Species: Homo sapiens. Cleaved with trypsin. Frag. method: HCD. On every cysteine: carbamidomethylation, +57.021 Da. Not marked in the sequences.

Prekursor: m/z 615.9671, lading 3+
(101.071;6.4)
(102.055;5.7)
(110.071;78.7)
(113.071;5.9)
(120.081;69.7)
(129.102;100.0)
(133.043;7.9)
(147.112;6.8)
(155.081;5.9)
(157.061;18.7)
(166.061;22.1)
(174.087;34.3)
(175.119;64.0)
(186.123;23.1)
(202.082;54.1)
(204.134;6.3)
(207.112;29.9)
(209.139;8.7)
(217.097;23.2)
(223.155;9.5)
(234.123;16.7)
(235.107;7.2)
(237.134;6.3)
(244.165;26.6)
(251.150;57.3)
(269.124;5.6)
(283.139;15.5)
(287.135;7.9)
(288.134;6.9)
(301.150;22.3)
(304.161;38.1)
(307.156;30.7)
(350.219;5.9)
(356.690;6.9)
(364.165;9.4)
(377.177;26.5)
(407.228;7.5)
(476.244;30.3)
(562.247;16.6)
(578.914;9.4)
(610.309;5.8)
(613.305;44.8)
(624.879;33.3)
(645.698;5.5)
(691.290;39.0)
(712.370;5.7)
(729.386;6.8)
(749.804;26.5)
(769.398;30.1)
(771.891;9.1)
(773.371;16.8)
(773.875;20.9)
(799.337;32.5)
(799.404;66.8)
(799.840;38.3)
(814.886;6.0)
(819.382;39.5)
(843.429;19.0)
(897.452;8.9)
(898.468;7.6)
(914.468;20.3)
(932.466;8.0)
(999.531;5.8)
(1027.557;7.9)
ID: NSVGKSNCTVSVHVSDR [99%]
PTMs: only the fixed ones
Protein match: Titin (TTN, Q8WZ42)
Protein's organism: Homo sapiens
Measured neutral mass: 1844.879 Da
Residues the ladder does not order: N1-S2, G4-T9, S15-D16
Fragment annotation:
- 110.071: immonium H
- 133.043: immonium C(cam)
- 174.087: a2
- 175.119: y1
- 202.082: b2
- 283.139: b3-H2O
- 301.150: b3
- 307.156: y5++
- 356.690: y6++
- 377.177: y3
- 476.244: y4
- 613.305: y5
- 712.370: y6
- 773.371: y14++
- 773.875: y14++ isotope
- 799.404: y7
- 898.468: y8